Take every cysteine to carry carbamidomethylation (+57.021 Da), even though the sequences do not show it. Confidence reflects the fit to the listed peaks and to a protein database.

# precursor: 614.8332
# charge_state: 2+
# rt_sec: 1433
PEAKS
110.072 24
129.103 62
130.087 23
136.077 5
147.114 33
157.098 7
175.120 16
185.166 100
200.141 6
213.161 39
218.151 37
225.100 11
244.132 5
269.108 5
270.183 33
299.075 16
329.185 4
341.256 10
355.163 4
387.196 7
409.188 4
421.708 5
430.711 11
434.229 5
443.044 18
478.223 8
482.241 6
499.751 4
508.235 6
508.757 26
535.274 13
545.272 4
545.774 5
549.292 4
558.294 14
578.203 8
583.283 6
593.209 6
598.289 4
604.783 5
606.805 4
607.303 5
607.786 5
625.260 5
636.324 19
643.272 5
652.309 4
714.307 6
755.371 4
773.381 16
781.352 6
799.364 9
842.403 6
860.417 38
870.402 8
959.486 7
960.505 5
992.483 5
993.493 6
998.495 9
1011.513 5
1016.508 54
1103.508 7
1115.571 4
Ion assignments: 147.114: y1, 218.151: y2, 434.229: y4, 535.274: y5, 636.324: y6, 773.381: y7, 387.196: y7++, 860.417: y8, 430.711: y8++, 959.486: y9, 1016.508: y10, 508.757: y10++, 1115.571: y11, 558.294: y11++, 213.161: b2, 270.183: b3, 1011.513: b10, 129.103: y1-H2O, 130.087: y1-NH3, 200.141: y2-H2O, 329.185: y3-H2O, 755.371: y7-H2O, 842.403: y8-H2O, 421.708: y8-H2O++, 998.495: y10-H2O, 499.751: y10-H2O++, 549.292: y11-H2O++, 185.166: a2, 157.098: int. VG, 225.100: int. SH, 244.132: int. GVS, 110.072: imm. H
Sequence: LVGVSHTTSEAK (confidence 0.99)
Chemical formula: C52H89N15O19; Monoisotopic mass: 1227.6459 Da; Share of listed intensity explained: 75%; Backbone bonds with an ion: 10 of 11; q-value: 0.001; Source protein: Cytochrome b-c1 complex catalytic subunit, mitochondrial (CYT1, A0A1D8PHA3); Protein positions: 96-107; Precursor neutral mass: 1227.652 Da; Cleavage: one end was not made by the enzyme; Order taken from the database: S9-E10

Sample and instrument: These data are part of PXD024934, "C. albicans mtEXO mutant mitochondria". Source species: Candida albicans. Sample conditions: material: isolated mitochondria; extract: FASP trypsin digest. Digest: trypsin. Setup: LTQ Orbitrap Elite, HCD.